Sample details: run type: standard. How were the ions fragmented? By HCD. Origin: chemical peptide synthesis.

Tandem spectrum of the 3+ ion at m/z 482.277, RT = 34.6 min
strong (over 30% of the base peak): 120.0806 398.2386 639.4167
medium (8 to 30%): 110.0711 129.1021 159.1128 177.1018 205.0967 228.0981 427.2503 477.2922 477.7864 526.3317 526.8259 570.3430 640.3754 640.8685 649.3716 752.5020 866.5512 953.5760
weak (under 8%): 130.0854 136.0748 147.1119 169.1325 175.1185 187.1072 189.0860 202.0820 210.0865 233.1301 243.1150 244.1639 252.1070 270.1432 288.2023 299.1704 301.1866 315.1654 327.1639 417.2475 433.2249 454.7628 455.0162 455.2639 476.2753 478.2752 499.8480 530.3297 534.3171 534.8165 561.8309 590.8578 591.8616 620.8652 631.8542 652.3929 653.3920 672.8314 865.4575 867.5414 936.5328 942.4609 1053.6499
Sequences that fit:
- FGTSVSNIIKPGPK | confident, 99%
Modified residues: none
Matched intensity: 70%
Cleavages seen: 13 of 13
Measured neutral mass: 1443.809 Da
Order not shown by the fragments: none
Matched peaks: {"120.0806": "imm(F)", "129.1021": "y1-18", "130.0854": "y1-17", "147.1119": "y1", "159.1128": "int SV-28", "177.1018": "a2", "187.1072": "int SV", "189.0860": "int TS", "202.0820": "int SN", "205.0967": "b2", "244.1639": "y2", "301.1866": "y3", "315.1654": "int SNI", "398.2386": "y4", "476.2753": "prec-18^3", "477.2922": "y9^2", "526.3317": "y5", "526.8259": "y10^2", "561.8309": "y11-17^2", "570.3430": "y11^2", "620.8652": "y12^2", "639.4167": "y6", "640.3754": "y13-18^2", "640.8685": "y13-17^2", "649.3716": "y13^2", "752.5020": "y7", "866.5512": "y8", "953.5760": "y9"}